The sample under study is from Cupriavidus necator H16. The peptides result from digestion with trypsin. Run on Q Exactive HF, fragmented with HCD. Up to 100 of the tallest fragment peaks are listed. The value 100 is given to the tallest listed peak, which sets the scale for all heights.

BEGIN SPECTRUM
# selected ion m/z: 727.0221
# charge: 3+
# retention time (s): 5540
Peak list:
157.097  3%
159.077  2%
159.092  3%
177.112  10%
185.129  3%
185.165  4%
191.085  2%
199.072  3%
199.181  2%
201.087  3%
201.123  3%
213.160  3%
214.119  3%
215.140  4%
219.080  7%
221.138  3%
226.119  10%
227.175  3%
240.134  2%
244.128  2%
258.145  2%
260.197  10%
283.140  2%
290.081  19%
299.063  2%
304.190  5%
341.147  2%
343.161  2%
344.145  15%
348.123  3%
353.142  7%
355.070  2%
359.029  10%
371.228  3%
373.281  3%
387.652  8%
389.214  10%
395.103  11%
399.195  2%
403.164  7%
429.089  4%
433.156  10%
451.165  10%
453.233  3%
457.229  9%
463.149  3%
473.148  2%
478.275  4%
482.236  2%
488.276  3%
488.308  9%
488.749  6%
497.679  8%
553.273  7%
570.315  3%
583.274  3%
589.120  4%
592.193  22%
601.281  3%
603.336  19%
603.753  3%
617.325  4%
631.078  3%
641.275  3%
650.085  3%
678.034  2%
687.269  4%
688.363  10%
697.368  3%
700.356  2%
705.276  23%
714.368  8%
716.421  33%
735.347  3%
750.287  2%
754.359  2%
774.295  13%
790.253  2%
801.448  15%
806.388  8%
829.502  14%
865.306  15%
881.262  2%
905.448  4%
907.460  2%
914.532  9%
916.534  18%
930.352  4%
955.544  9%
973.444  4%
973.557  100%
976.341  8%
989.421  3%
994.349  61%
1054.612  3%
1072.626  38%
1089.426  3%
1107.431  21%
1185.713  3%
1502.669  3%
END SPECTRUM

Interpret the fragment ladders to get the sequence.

Precursor: m/z 727.0221; charge: 3+; neutral mass: 2178.044 Da.

y series from the C-terminal end, starting value H2O + H+ (19.018):
y2 260.197: +241.179 = tentatively K + L/I, order unknown
y3 373.281: +113.084 = L/I
y4 488.308: +115.027 = D
y5 603.336: +115.028 = D
y6 716.421: +113.085 = L/I
y7 829.502: +113.081 = L/I
y8 916.534: +87.032 = S
y9 973.557: +57.023 = G
y10 1072.626: +99.069 = V
y11 1185.713: +113.087 = L/I
From the last y ion to the intact peptide (MH+): 993.34 = unidentified residues

In the b series, reading runs from the N-terminus and begins at a proton (1.007):
b2 219.080: +218.073 = tentatively A + M(+15.99), or M + S, order unknown
b3 348.123: +129.043 = E
b4 463.149: +115.026 = D
b5 592.193: +129.044 = E
b6 705.276: +113.083 = L/I
b7 865.306: +160.030 = C(+57.02)
b8 994.349: +129.043 = E
b9 1107.431: +113.082 = L/I

That gives <gap 218.073>EDELC(cam)ELVGSLLDDL<gap 241.179>; these steps do not settle the rest. I and L are not distinguished.

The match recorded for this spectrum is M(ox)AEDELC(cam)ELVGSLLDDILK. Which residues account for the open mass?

- M(ox)A: calculated 218.073, observed 218.073
- LK: calculated 241.179, observed 241.179
Total: 2178.044 Da calculated, 2178.044 Da from the precursor.

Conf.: 0.99
Identified fragments: 157.097 is internal VG | 185.165 is internal LV-28 | 191.085 is a(2) | 199.181 is internal LL-28 | 201.087 is internal AE | 201.123 is internal SL | 213.160 is internal LV | 219.080 is b(2) | 226.119 is internal VGS-18 | 227.175 is internal LL | 240.134 is internal GSL-18 | 244.128 is internal VGS | 258.145 is internal GSL | 260.197 is y(2) | 290.081 is internal C(cam)E | 344.145 is internal LDD | 348.123 is b(3) | 371.228 is internal GSLL | 373.281 is y(3) | 403.164 is internal ELC(cam) | 457.229 is internal LLDD | 463.149 is b(4) | 478.275 is y(9)-18^2+ | 488.308 is y(4) | 592.193 is b(5) | 603.336 is y(5) | 641.275 is b(6)-64 | 687.269 is b(6)-18 | 705.276 is b(6) | 716.421 is y(6) | 829.502 is y(7) | 865.306 is b(7) | 907.460 is y(16)-18^2+ | 916.534 is y(8) | 930.352 is b(8)-64 | 955.544 is y(9)-18 | 973.557 is y(9) | 976.341 is b(8)-18 | 994.349 is b(8) | 1054.612 is y(10)-18 | 1072.626 is y(10) | 1089.426 is b(9)-18 | 1107.431 is b(9) | 1185.713 is y(11)